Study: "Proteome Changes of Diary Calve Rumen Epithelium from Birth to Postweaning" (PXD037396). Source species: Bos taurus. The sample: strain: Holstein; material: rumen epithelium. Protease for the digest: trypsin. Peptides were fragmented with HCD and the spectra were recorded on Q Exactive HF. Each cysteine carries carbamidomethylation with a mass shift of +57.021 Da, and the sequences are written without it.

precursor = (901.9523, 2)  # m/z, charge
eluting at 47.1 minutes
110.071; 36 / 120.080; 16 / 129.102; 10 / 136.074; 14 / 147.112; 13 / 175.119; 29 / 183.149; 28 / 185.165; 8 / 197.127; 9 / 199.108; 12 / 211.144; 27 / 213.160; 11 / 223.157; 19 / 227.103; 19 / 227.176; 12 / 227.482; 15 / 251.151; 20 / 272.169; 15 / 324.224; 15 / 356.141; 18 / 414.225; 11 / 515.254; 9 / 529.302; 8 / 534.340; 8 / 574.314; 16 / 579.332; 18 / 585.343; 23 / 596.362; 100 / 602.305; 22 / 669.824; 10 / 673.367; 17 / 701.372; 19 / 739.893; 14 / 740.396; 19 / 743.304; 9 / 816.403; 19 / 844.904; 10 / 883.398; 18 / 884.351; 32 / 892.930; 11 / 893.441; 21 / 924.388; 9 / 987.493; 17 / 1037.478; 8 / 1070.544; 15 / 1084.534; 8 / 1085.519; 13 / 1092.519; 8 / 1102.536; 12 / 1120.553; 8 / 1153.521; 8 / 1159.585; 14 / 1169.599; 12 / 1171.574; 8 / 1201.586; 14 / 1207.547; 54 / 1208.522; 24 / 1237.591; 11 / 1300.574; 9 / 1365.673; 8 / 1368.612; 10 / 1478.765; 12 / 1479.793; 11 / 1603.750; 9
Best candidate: FGLFHVDFEDPARPR [secure]
Mods: none
Elemental formula: C84H119N23O22
Matched intensity: 43%
Bonds covered: 8 of 14
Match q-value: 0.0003
Taxon: Bos taurus
Neutral mass: 1801.890 Da
Residues whose order the peaks leave open: F1-F4, F8-E9, P11-R13
Assigned peaks: H immonium at 110.071, F immonium at 120.080, y1 at 175.119, y2 at 272.169, a5 at 574.314, y5-NH3 at 579.332, y5 at 596.362, b5 at 602.305, y11++ at 669.824, b6 at 701.372, b7 at 816.403, parent-H2O++ at 892.930, parent-NH3++ at 893.441, y8 at 987.493, y9-H2O at 1084.534, y9-NH3 at 1085.519, b9 at 1092.519, y9 at 1102.536, y10 at 1201.586, b10 at 1207.547